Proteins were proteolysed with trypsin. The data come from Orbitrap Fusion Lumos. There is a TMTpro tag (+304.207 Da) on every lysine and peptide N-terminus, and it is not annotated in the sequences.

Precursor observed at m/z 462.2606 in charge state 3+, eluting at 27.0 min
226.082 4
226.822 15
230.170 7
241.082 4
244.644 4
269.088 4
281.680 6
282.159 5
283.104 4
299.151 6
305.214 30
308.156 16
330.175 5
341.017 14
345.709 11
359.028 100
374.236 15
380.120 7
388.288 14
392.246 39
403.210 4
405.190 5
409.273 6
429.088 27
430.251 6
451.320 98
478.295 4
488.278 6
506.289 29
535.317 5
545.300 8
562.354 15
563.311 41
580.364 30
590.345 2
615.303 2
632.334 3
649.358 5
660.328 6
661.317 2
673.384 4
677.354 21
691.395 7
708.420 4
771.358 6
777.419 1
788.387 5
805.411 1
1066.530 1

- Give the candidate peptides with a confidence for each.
  SNGNQEK
Probability: 99%

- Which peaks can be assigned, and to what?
  281.680	y2-H2O 2+
305.214	cleaved tag
345.709	y3-H2O 2+
392.246	b1
451.320	y1
478.295	a2
488.278	b2-H2O
506.289	b2
535.317	a3
545.300	b3-H2O
562.354	y2-H2O
563.311	b3
580.364	y2
649.358	a4
660.328	b4-NH3
677.354	b4
691.395	y3-NH3
708.420	y3
777.419	a5
788.387	b5-NH3
805.411	b5

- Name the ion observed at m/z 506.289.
  Identity of m/z 506.289: b2 - the first 2 residues (SN), charge 1+.

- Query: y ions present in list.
  y1, y2 and y3.